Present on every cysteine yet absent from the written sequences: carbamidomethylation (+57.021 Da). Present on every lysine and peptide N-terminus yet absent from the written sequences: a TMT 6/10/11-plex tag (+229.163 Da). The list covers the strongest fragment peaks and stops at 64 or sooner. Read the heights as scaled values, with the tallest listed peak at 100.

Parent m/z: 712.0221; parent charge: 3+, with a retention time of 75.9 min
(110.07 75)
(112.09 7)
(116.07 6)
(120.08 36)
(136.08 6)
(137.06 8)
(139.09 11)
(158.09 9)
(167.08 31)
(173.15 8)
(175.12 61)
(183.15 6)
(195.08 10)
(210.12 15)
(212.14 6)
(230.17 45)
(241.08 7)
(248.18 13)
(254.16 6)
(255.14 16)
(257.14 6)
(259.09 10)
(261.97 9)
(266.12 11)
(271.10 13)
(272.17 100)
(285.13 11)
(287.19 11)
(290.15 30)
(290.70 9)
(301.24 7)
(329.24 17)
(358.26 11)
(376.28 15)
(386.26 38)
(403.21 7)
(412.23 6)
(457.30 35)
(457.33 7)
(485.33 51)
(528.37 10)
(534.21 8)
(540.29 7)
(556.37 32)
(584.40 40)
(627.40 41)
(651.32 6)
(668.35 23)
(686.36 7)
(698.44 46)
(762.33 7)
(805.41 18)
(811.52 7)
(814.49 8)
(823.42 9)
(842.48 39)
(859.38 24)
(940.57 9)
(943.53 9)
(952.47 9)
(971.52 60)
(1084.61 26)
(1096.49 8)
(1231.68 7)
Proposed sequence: GVVVEEELFHQQGT(+79.97)PR
Conf.: 99%
Formula: C88[13C]4H146N24[15N]O31P
Monoisotopic mass: 2133.0459 Da
Error: -0.7 ppm
Intensity explained: 62%
Bond coverage: 10 of 15
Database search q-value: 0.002
Neutral mass: 2133.044 Da
Cleavage: one end was not made by the enzyme
Marked peaks:
- y1, 175.12
- y2, 272.17
- b1, 287.19
- b2, 386.26
- b3, 485.33
- b4, 584.40
- b6, 842.48
- b7, 971.52
- b8, 1084.61
- b9, 1231.68
- y1-NH3, 158.09
- y2-H2O, 254.16
- y2-NH3, 255.14
- y4-H3PO4, 412.23
- y5-H3PO4, 540.29
- y6-H3PO4, 668.35
- y7-H3PO4, 805.41
- y7-H3PO4++, 403.21
- y8-H3PO4, 952.47
- a2, 358.26
- a3, 457.33
- a6, 814.49
- a7, 943.53
- internal EE-H2O, 241.08
- internal FH-CO, 257.14
- internal EE, 259.09
- internal HQ, 266.12
- internal FH, 285.13
- immonium H, 110.07
- immonium R-NH3, 112.09
- immonium F, 120.08
- cleaved tag, 230.17

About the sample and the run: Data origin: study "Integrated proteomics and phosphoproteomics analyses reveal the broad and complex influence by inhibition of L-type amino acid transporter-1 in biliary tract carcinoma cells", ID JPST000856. The sample was taken from Homo sapiens. Experimental condition: strain: HuCCT1; material: biliary tract cancer cells; extract: IMAC phosphopeptide enrichment. The proteins underwent trypsin digestion. Source instrument: Q Exactive.